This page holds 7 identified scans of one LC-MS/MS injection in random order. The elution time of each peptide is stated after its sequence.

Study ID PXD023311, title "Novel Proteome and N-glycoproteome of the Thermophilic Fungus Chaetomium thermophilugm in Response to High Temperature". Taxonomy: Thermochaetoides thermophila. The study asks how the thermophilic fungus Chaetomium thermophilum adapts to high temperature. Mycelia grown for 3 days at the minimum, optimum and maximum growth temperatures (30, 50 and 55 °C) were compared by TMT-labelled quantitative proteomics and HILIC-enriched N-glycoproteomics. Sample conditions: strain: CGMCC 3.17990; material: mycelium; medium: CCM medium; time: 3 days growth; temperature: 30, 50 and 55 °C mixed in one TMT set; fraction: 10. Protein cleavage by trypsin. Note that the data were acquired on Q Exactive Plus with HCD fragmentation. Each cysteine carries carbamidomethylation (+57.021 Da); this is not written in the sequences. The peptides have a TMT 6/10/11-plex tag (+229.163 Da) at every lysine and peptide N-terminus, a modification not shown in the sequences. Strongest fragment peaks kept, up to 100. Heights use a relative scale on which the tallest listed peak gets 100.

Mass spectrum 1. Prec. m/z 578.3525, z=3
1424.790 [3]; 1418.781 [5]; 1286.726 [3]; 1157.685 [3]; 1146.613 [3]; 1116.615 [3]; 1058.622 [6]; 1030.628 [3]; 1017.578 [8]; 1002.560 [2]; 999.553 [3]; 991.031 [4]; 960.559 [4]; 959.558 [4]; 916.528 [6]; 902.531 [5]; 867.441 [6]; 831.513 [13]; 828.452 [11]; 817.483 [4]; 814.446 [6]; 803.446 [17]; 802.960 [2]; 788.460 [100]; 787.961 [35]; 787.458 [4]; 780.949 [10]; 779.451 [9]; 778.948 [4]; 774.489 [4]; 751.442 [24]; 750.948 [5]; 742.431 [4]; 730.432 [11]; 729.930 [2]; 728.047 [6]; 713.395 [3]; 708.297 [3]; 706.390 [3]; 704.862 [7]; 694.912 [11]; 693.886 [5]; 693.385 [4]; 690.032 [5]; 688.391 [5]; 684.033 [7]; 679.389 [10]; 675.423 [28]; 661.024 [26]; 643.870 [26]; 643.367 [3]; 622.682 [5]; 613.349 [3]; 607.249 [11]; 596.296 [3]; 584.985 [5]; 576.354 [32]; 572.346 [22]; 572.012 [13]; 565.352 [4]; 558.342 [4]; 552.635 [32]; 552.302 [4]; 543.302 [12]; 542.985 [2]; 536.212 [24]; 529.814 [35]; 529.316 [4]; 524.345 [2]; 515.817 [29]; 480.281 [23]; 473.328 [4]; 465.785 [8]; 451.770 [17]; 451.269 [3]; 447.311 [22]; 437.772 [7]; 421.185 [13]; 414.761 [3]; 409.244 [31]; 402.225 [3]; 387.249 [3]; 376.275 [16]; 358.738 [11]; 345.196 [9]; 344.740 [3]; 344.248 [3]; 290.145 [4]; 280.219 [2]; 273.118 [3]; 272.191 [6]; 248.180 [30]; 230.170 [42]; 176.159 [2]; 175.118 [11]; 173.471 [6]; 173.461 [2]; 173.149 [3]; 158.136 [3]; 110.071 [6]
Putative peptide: KEGEGVVEAK 0.99
Peak labels:
376.275,y1
447.311,y2
576.354,y3
675.423,y4
774.489,y5
831.513,y6
960.559,y7
1017.578,y8
1146.613,y9
358.738,b2++
387.249,b3++
902.531,b4
451.770,b4++
959.558,b5
480.281,b5++
1058.622,b6
529.814,b6++
1157.685,b7
1286.726,b8
643.870,b8++
679.389,b9++
558.342,y3-H2O
1030.628,a6
572.346,precursor-H2O+++
230.170,tag ion
Elution time: 12.1 minutes

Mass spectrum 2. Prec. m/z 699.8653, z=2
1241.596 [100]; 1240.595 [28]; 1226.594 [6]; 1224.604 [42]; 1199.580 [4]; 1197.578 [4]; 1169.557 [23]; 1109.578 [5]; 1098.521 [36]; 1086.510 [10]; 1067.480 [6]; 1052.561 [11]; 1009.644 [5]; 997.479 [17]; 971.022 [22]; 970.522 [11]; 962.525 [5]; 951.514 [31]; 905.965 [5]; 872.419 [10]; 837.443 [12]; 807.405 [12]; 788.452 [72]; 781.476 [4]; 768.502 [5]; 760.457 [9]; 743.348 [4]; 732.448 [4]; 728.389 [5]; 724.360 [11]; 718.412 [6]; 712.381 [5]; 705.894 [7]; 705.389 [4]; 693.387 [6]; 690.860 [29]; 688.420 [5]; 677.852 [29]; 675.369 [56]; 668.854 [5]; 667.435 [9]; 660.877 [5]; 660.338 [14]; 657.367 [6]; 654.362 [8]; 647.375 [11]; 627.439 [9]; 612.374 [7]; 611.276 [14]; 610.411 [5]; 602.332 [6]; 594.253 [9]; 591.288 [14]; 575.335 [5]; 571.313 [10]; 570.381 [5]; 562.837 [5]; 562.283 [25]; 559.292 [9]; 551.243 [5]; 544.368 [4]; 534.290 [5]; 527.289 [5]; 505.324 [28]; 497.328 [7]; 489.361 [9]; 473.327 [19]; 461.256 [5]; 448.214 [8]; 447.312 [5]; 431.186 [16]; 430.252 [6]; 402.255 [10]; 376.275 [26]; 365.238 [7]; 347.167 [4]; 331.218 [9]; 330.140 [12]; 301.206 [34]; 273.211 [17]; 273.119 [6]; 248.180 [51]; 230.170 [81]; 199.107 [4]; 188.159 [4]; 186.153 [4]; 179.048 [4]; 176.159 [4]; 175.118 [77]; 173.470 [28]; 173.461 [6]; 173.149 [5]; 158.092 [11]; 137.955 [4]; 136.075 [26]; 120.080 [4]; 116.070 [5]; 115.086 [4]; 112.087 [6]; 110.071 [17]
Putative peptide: ATCLIYTGDR 0.99
Peak labels:
175.118,y1
347.167,y3
448.214,y4
611.276,y5
724.360,y6
837.443,y7
997.479,y8
1098.521,y9
301.206,b1
402.255,b2
562.283,b3
675.369,b4
788.452,b5
951.514,b6
1052.561,b7
1109.578,b8
1224.604,b9
158.092,y1-NH3
273.119,y2-NH3
330.140,y3-NH3
431.186,y4-NH3
594.253,y5-NH3
273.211,a1
534.290,a3
647.375,a4
760.457,a5
690.860,precursor-H2O++
112.087,imm(R-NH3)
136.075,imm(Y)
230.170,tag ion
Elution time: 18.7 minutes

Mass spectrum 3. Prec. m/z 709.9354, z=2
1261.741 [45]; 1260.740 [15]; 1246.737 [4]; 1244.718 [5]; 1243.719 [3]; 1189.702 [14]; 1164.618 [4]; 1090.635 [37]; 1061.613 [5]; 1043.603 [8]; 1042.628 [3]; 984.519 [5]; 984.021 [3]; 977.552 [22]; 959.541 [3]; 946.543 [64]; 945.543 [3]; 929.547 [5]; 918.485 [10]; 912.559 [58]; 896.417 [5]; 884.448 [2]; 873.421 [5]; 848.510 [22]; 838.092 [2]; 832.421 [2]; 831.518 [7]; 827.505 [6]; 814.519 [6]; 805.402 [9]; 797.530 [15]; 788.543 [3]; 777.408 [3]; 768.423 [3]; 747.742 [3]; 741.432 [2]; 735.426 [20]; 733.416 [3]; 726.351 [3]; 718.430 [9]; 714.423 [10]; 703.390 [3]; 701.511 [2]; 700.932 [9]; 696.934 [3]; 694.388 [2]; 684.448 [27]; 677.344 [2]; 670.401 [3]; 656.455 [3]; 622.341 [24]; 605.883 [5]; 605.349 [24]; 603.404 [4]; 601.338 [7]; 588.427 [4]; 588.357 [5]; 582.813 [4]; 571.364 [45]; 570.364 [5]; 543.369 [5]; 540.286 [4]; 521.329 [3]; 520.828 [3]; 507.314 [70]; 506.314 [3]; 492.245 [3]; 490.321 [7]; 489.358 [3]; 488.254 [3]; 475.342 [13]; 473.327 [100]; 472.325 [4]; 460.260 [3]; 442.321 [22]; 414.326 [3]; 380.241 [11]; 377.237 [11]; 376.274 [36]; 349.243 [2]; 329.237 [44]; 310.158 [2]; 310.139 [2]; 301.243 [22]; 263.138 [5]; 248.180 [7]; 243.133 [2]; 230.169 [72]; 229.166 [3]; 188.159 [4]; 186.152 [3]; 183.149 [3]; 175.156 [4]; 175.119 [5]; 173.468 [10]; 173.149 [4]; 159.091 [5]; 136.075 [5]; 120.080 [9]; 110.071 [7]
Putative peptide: VLELLDMK 0.99
Peak labels:
376.274,y1
507.314,y2
622.341,y3
735.426,y4
848.510,y5
977.552,y6
1090.635,y7
329.237,b1
442.321,b2
571.364,b3
684.448,b4
797.530,b5
912.559,b6
1043.603,b7
959.541,y6-H2O
301.243,a1
414.326,a2
543.369,a3
656.455,a4
700.932,precursor-H2O++
243.133,int. LE
230.169,tag ion
Elution time: 33.9 minutes

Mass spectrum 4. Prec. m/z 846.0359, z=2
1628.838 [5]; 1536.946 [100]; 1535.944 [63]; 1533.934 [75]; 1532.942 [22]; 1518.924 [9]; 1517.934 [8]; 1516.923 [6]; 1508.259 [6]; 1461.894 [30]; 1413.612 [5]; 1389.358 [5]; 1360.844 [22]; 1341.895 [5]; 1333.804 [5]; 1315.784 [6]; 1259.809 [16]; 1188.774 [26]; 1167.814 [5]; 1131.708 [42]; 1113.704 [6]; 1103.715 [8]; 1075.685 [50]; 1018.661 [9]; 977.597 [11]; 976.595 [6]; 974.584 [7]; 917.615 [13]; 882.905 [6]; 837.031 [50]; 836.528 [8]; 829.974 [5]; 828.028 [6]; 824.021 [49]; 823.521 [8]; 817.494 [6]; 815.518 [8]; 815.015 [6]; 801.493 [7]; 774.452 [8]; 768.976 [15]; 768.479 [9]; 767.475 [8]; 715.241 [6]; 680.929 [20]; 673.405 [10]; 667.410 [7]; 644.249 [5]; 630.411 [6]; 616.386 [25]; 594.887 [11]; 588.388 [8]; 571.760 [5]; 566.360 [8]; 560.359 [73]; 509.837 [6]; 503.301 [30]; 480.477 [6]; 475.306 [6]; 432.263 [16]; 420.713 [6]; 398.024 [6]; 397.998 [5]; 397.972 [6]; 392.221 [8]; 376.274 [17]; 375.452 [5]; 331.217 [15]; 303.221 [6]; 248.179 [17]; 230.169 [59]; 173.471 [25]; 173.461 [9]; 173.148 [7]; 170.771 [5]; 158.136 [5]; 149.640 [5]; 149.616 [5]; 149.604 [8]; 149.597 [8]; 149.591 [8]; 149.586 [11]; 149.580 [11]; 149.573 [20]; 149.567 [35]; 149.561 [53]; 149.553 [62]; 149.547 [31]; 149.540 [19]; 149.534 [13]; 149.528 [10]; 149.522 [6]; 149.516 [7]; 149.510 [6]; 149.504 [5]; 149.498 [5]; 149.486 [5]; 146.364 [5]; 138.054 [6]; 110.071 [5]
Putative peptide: TTALGTKPSK 0.99
Peak labels:
376.274,y1
560.359,y3
917.615,y4
1018.661,y5
509.837,y5++
1075.685,y6
1188.774,y7
594.887,y7++
1259.809,y8
630.411,y8++
1360.844,y9
680.929,y9++
331.217,b1
432.263,b2
503.301,b3
616.386,b4
673.405,b5
774.452,b6
1131.708,b7
566.360,b7++
1315.784,b9
1113.704,b7-H2O
303.221,a1
475.306,a3
588.388,a4
1103.715,a7
837.031,precursor-H2O++
230.169,tag ion
Elution time: 12.8 minutes

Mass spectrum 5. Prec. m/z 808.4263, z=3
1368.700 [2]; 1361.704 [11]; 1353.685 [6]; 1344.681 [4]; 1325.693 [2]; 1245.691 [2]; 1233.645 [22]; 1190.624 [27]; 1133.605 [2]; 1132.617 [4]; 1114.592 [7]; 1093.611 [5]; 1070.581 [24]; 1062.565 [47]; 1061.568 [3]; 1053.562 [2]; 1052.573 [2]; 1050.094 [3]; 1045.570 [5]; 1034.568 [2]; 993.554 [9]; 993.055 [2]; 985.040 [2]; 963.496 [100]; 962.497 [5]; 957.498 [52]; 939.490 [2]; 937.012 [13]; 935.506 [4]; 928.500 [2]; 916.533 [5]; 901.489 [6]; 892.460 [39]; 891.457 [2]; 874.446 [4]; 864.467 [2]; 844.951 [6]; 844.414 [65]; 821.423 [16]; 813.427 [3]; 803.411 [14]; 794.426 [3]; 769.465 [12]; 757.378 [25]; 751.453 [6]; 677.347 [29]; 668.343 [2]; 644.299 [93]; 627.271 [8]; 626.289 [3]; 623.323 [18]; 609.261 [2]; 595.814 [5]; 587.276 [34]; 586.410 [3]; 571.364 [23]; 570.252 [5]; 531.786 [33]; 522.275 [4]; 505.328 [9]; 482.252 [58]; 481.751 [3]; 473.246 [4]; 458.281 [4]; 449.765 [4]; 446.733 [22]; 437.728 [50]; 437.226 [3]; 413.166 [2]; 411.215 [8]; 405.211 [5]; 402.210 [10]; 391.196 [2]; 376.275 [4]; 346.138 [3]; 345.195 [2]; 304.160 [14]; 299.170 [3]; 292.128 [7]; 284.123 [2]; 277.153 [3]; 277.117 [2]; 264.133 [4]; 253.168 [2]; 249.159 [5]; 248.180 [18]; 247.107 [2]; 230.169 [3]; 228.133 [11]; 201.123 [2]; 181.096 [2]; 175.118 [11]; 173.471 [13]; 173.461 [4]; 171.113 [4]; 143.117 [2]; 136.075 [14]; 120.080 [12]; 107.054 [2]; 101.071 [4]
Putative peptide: YETPTAAVQYLLSLGPGEER 0.99
Peak labels:
175.118,y1
304.160,y2
587.276,y5
644.299,y6
757.378,y7
844.414,y8
957.498,y9
1070.581,y10
1233.645,y11
1361.704,y12
522.275,b2
623.323,b3
821.423,b5
892.460,b6
963.496,b7
1062.565,b8
1190.624,b9
1353.685,b10
570.252,y5-NH3
626.289,y6-H2O
627.271,y6-NH3
939.490,y9-H2O
1052.573,y10-H2O
1053.562,y10-NH3
1344.681,y12-NH3
803.411,b5-H2O
874.446,b6-H2O
864.467,a6
935.506,a7
1034.568,a8
1325.693,a10
143.117,int. AV-CO
171.113,int. AV
201.123,int. LS
228.133,int. VQ
249.159,int. YL-CO
264.133,int. QY-CO
277.153,int. YL
284.123,int. PGE
292.128,int. QY
299.170,int. AVQ
391.196,int. VQY
405.211,int. QYL
413.166,int. PGEE
101.071,imm(Q)
136.075,imm(Y)
230.169,tag ion
Elution time: 35.0 minutes

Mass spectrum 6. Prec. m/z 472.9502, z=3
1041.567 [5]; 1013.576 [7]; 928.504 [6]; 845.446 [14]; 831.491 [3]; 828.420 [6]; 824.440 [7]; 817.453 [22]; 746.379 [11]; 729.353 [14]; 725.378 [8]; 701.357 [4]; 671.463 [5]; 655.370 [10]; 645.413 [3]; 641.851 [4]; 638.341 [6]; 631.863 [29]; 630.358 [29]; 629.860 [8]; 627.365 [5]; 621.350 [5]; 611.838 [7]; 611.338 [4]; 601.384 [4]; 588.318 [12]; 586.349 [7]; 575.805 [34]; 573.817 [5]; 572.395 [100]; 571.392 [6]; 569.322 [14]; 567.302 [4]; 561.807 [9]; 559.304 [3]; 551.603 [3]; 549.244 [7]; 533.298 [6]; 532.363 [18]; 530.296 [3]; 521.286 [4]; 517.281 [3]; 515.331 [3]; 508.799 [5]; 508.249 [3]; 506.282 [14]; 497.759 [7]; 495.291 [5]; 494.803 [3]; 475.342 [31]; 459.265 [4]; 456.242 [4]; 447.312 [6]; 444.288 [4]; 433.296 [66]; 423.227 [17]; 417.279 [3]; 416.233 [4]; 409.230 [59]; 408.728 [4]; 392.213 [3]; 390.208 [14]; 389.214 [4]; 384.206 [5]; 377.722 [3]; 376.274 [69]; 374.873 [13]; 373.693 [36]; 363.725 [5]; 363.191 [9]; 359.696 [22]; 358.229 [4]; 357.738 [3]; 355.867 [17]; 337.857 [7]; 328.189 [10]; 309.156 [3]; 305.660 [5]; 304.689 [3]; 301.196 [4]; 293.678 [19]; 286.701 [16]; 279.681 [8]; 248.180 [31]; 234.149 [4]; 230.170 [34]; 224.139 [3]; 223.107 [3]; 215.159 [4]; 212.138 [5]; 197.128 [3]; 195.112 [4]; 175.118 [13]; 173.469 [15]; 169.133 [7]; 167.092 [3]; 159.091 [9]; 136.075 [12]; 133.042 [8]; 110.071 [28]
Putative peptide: RAECVPVK 0.99
Peak labels:
376.274,y1
475.342,y2
572.395,y3
286.701,y3++
671.463,y4
831.491,y5
586.349,b3
293.678,b3++
746.379,b4
373.693,b4++
845.446,b5
423.227,b5++
1041.567,b7
521.286,b7++
569.322,b3-NH3
729.353,b4-NH3
828.420,b5-NH3
817.453,a5
1013.576,a7
133.042,imm(C(cam))
230.170,tag ion
Elution time: 10.5 minutes

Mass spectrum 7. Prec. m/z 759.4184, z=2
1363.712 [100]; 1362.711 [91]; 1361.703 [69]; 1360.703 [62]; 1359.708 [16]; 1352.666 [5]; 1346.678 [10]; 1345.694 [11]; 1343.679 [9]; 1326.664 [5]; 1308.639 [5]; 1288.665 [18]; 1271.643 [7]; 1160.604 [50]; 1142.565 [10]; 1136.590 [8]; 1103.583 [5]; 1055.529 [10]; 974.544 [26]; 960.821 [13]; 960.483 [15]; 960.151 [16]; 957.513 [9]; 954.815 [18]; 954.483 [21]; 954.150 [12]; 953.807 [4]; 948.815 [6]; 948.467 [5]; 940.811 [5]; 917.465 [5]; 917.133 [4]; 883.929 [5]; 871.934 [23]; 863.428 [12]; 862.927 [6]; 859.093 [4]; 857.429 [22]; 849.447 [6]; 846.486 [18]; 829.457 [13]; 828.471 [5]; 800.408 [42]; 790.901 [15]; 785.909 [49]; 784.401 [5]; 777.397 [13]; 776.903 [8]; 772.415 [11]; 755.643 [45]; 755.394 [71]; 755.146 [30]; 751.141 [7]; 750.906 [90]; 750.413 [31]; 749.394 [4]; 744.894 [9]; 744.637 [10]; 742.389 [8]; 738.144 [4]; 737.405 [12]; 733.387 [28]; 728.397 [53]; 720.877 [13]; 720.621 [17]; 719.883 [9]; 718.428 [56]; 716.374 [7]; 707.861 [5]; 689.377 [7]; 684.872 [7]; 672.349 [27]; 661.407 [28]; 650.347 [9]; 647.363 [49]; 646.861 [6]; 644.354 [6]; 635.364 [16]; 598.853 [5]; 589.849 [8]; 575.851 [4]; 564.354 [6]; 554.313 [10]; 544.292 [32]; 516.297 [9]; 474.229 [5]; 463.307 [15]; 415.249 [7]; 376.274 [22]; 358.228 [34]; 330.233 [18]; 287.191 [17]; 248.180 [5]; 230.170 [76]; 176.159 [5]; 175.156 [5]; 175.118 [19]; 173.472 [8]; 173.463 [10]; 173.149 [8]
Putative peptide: QGEQQGPTSK 0.99
Peak labels:
376.274,y1
463.307,y2
564.354,y3
661.407,y4
718.428,y5
846.486,y6
974.544,y7
1103.583,y8
1160.604,y9
358.228,b1
415.249,b2
544.292,b3
672.349,b4
800.408,b5
857.429,b6
954.483,b7
1055.529,b8
1142.565,b9
828.471,y6-H2O
829.457,y6-NH3
957.513,y7-NH3
330.233,a1
516.297,a3
644.354,a4
772.415,a5
750.413,precursor-H2O++
750.906,precursor-NH3++
230.170,tag ion
Elution time: 8.0 minutes